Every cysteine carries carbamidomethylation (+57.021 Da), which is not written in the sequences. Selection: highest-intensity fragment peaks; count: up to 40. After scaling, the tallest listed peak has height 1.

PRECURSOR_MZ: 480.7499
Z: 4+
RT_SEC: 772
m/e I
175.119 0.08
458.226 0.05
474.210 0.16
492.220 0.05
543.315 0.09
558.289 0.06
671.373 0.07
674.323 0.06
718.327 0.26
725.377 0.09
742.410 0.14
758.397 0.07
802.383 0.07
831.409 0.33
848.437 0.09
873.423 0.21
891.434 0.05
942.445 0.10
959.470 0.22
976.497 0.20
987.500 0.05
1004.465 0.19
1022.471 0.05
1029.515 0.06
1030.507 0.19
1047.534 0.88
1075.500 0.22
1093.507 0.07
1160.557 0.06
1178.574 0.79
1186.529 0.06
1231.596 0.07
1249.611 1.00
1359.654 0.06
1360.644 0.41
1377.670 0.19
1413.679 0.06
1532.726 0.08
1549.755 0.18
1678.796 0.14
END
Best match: IKETAQAMAQLSRW(ox)DR, 99%
PTMs: oxidation on W14
Calculated mass: 1918.9683 Da
Cleavages seen: 10 of 15
Ions assigned: y1 175.119, y3-H2O 474.210, y3 492.220, b5 543.315, b6 671.373, y5-NH3 718.327, b7-NH3 725.377, b7 742.410, y6-NH3 831.409, y6 848.437, y7-NH3 959.470, y7 976.497, y8-H2O 1029.515, y8-NH3 1030.507, y8 1047.534, y9-H2O 1160.557, y9 1178.574, y10-H2O 1231.596, y10 1249.611, y11-H2O 1359.654, y11-NH3 1360.644, y11 1377.670, y13-NH3 1532.726, y13 1549.755, y14 1678.796

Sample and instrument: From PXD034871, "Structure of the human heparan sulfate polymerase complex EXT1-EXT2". In terms of species, the sample is from Homo sapiens. Quality control of a purified recombinant human EXT1-EXT2 heparan sulfate polymerase complex, secreted from FreeStyle 293-F cells, before cryo-EM structure determination. A single proteomic run of the purified protein was made to confirm its composition. Sample details: strain: FreeStyle 293-F; material: purified recombinant protein complex (EXT1-EXT2); genotype: co-expression of N-terminally truncated EXT1 and EXT2 (His-tagged, secreted); extract: in-gel trypsin digest. Protease used: trypsin. Mass spectrometer: Q Exactive.